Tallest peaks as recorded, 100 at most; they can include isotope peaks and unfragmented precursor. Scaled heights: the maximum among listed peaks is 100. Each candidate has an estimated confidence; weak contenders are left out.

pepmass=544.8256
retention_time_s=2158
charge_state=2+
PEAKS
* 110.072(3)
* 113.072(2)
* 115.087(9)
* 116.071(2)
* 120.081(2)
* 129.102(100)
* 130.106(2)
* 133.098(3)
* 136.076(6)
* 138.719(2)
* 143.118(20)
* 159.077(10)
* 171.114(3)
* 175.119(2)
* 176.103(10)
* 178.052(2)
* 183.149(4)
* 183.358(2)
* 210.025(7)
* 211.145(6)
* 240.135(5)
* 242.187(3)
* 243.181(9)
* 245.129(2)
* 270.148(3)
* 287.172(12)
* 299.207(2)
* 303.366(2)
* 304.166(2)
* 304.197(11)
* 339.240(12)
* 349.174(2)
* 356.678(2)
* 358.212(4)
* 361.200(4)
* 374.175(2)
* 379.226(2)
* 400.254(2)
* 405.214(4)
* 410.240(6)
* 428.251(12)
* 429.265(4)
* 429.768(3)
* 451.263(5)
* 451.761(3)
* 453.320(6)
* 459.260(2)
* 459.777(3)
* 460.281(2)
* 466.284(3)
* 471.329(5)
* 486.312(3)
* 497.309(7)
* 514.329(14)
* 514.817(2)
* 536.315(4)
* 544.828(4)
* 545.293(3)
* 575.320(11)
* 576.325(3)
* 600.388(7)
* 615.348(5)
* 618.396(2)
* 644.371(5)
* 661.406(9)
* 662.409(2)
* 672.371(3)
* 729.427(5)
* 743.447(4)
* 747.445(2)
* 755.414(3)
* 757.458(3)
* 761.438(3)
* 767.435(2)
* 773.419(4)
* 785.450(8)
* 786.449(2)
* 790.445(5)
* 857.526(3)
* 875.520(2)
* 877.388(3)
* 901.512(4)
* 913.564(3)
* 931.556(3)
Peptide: GLKEFPIKR[+0.9840]
Estimated confidence: 90%
Other contenders: none found
Modifications: citrullination on R9
Monoisotopic mass: 1087.6390 Da
Intensity explained: 47%
Cleavages seen: 7 of 8
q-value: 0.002
Protein match: Protein-arginine deiminase type-4 (PADI4, Q9UM07)
Protein's organism: Homo sapiens
Residues the ladder does not order: G1-L2
Assignments: a2 at 143.118, y4 at 514.329, internal-PIK at 339.240, y2-NH3 at 287.172, b4 at 428.251, y2 at 304.197, b5 at 575.320, y1-NH3 at 159.077, y1 at 176.103, y5 at 661.406, b7 at 785.450, y4-NH3 at 497.309, b4-H2O at 410.240, y7-NH3 2+ at 451.263, y6 at 790.445, y5-NH3 at 644.371, prec-NH3 2+ at 536.315, internal-KEF at 405.214, y7-NH3 at 901.512, internal-FPI at 358.212, y6-NH3 at 773.419, prec 2+ at 544.828, internal-FPIK at 486.312, y7-NH3 2+ M+1 at 451.761, b6 at 672.371, b2 at 171.114, y7 2+ at 459.777, a7 at 757.458, b5 M+1 at 576.325, b8 at 913.564, immonium F at 120.081, b3 at 299.207, b7 M+1 at 786.449, b7-H2O at 767.435, y5 M+1 at 662.409, y3-NH3 at 400.254, y7 2+ M+1 at 460.281, internal-EFP at 374.175

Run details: Digestion enzyme: trypsin. Setup: Q Exactive, HCD.